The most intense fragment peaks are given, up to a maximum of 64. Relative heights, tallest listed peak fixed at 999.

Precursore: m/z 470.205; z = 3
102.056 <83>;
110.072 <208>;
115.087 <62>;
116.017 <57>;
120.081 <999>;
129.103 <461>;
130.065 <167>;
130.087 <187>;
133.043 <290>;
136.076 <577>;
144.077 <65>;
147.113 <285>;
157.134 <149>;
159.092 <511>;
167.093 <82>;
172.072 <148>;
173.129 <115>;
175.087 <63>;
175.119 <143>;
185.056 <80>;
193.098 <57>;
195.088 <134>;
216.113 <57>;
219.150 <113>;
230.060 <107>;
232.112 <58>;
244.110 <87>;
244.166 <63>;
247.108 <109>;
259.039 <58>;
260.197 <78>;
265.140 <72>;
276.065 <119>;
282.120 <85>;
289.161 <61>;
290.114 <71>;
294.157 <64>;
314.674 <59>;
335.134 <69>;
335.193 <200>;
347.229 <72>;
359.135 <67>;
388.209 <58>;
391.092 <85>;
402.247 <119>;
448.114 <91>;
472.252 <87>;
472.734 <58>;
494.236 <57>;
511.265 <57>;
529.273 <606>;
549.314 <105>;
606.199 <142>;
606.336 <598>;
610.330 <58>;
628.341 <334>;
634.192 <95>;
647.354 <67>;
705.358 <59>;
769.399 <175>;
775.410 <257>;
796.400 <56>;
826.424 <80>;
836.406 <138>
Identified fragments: y1 +K 147.113, y3 +ST 335.193, y4 +H 472.252, y5 +G 529.273, y5++ 265.140, y6 +V 628.341, y6++ 314.674, y7 +F 775.410, y7++ 388.209, b2 +C(cam)D 276.065, b3 +D 391.092, b4 +G 448.114, b5 +W 634.192, y1-H2O 129.103, y1-NH3 130.087, y3-H2O++ 159.092, y5-H2O 511.265, y6-H2O 610.330, y8-NH3++ 472.734, a1 133.043, a5 606.199, internal GH-CO 167.093, internal GH 195.088, internal GW-CO 216.113, internal GW 244.110, internal GHS 282.120, internal VGH 294.157, internal DGW 359.135, imm. H 110.072, imm. F 120.081
Proposed sequence: C(cam)DDGWFVGHSTK
How sure: 0.99
Mods: carbamidomethylation on C1; Elemental formula: C61H85N17O20S; Calculated monoisotopic mass: 1407.5877 Da; Explained intensity: 59%; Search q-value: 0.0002; Protein match: Sorbin and SH3 domain-containing protein 1 homolog isoform X1 (LOC116305057, A0A6P8IXZ5); Residues the ladder does not order: C1-D2, S10-T11
Probably mixed in: NGYGFINR, charge 2, m/z 470.74; its peaks: b2 172.072, y1 175.119, y2 289.161, b3 335.134, y3 402.247, y4 549.314, y5 606.336, y6 769.399, y7 826.424

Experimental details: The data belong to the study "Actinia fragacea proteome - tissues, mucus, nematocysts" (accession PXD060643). Source organism: Actinia fragacea. The sample: extract: SDT buffer protein extract, trypsin digest. Cleaved with trypsin. How were the spectra acquired? On Q Exactive HF, using HCD.